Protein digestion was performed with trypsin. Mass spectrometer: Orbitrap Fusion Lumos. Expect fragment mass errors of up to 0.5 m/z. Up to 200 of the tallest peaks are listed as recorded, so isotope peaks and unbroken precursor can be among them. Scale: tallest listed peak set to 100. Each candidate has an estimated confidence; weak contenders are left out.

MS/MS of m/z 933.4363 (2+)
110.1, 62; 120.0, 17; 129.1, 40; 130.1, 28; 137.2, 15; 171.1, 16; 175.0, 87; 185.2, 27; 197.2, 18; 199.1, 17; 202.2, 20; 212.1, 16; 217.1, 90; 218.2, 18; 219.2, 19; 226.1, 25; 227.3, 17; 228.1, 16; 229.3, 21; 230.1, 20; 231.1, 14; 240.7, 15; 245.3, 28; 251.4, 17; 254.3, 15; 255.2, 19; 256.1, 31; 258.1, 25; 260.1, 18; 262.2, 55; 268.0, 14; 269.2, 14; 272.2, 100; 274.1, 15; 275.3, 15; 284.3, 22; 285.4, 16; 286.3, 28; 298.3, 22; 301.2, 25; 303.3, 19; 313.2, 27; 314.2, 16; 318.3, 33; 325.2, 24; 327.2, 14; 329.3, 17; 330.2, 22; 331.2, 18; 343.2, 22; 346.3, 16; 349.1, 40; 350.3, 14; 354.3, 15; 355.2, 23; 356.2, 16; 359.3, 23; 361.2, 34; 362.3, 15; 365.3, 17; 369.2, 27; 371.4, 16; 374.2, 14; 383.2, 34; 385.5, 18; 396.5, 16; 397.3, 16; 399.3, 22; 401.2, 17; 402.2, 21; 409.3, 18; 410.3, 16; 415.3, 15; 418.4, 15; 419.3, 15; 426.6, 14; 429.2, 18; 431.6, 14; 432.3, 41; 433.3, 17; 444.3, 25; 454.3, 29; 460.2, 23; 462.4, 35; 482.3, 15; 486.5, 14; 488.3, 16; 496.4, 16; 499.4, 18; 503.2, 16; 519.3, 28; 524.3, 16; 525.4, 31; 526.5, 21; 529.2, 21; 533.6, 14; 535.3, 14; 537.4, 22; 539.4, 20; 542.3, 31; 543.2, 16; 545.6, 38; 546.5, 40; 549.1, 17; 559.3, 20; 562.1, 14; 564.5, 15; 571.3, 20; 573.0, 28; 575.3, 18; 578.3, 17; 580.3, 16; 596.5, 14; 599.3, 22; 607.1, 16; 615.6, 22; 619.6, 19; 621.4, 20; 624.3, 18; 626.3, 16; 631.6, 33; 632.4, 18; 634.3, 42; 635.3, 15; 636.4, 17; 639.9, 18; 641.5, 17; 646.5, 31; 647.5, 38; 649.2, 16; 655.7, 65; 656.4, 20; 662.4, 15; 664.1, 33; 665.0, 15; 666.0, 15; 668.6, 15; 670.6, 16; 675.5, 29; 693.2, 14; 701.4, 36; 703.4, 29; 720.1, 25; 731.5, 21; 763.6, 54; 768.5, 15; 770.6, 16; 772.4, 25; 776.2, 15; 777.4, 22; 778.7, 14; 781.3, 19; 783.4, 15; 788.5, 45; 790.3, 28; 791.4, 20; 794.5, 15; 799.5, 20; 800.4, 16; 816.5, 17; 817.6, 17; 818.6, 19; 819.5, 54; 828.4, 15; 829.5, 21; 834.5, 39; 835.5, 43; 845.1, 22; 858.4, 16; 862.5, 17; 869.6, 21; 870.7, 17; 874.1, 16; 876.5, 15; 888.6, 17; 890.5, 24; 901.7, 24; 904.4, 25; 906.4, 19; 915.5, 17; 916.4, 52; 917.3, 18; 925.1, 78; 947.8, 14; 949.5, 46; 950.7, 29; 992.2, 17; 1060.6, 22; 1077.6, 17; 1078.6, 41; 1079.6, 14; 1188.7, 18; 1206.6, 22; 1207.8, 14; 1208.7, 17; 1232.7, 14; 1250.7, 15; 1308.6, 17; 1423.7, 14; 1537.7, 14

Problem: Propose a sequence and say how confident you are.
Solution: TDLNDTEQDSTTLAVSR (confident)

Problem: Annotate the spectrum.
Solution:
  175.0 y1
  199.1 b2-H2O
  217.1 b2
  262.2 y2
  330.2 b3
  343.2 y3-H2O
  361.2 y3
  415.3 y4-NH3
  432.3 y4
  444.3 b4
  542.3 b5-NH3
  545.6 y5
  559.3 b5
  646.5 y6
  834.5 y8
  949.5 y9
  950.7 y9 M+1
  1060.6 y10-NH3
  1077.6 y10
  1188.7 y11-H2O
  1206.6 y11
  1207.8 y11 M+1